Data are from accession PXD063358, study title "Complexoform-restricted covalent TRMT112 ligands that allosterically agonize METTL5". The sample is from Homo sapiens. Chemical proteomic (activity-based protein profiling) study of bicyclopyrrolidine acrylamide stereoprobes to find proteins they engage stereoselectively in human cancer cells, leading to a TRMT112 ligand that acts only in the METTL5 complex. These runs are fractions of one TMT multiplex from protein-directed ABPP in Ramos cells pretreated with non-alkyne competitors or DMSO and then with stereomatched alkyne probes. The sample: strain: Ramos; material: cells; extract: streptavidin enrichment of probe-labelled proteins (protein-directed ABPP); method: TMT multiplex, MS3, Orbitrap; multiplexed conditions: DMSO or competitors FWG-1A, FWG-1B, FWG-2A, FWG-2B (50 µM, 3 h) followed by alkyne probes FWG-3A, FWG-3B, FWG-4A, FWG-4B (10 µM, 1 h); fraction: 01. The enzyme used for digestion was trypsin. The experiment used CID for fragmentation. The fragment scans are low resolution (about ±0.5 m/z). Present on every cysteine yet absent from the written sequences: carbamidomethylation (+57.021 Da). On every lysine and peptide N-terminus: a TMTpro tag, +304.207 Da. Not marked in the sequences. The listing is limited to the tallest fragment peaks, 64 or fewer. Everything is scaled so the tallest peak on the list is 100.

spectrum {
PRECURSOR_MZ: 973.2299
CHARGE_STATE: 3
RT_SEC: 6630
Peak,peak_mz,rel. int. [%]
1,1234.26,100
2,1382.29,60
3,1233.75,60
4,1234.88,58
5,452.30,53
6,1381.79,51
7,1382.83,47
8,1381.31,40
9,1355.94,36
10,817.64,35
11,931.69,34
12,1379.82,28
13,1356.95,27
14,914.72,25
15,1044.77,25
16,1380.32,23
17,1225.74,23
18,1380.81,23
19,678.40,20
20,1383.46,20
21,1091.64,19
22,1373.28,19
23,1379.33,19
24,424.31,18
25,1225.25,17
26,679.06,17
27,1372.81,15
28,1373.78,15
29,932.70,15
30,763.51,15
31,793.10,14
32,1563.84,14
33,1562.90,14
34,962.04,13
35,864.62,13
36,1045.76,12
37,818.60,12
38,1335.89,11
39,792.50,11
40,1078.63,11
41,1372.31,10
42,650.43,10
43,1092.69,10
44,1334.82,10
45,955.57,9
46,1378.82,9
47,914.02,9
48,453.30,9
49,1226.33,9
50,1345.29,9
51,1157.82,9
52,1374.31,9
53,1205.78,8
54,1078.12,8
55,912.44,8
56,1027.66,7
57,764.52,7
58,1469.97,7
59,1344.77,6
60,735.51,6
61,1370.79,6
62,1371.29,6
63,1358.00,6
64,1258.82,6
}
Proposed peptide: FPTLTNINENNPTLLNPIKR (confident, 99%)
Mods: only the fixed ones | Mass error: -0.1 ppm | Intensity explained: 40% | Bond coverage: 15 of 19 | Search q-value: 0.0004 | Organism: Homo sapiens
Identified fragments: y19^2+ (1233.75), b1 (452.30), y9 (1355.94), y4 (817.64), y5 (931.69), y9 13C (1356.95), y6 (1044.77), b7 (1091.64), a1 (424.31), y5 13C (932.70), b4 (763.51), b11 13C (1563.84), b11 (1562.90), b5 (864.62), y6 13C (1045.76), y4 13C (818.60), y11^2+ (792.50), b19^2+ (1372.31), b3 (650.43), b7 13C (1092.69), b9 (1334.82), y13^2+ (914.02), b1 13C (453.30), y7 (1157.82), b8 (1205.78), y16^2+ (1078.12), b4 13C (764.52), y10 (1469.97), y8 (1258.82)